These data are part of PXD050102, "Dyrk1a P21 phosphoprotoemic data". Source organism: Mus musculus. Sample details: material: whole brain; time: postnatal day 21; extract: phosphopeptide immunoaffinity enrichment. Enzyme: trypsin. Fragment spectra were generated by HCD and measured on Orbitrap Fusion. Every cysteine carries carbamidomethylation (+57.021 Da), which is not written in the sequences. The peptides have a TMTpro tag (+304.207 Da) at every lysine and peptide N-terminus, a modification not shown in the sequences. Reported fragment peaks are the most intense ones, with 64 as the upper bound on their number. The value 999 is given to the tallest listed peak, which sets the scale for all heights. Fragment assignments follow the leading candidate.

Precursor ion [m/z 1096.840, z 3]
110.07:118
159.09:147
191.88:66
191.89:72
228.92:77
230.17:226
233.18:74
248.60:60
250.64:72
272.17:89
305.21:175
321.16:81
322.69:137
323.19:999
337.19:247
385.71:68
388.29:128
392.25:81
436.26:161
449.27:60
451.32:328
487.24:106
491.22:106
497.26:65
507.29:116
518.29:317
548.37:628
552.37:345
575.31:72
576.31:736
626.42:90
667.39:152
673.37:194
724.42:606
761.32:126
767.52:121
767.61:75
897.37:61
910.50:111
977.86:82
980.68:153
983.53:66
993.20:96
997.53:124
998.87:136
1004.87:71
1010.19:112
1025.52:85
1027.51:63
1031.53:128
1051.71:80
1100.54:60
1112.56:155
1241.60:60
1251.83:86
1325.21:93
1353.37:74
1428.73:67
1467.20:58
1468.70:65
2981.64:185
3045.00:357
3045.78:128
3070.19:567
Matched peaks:
305.21: tag ion
392.25: b1
449.27: b2
451.32: y1
518.29: b3-H3PO4
548.37: y2
626.42: y6 2+
897.37: b6-H3PO4
980.68: y3
1051.71: y4
1251.83: y6
Assignment: SGS[+79.9663]PS[+79.9663]DNS[+79.9663]GAEEM[+15.9949]EVSLAKPK
Assignment confidence: highly likely
Mods: phosphorylation on S3, phosphorylation on S5, phosphorylation on S8 and oxidation on M13
Calculated monoisotopic mass: 3287.4893 Da
Matched intensity: 19%
Bond coverage: 7 of 20
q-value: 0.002
Source protein: RAC-alpha serine/threonine-protein kinase (Akt1, P31750)
Residues: 122-142
Neutral mass: 3287.498 Da
Order not shown by the fragments: S3-V15, S16-L17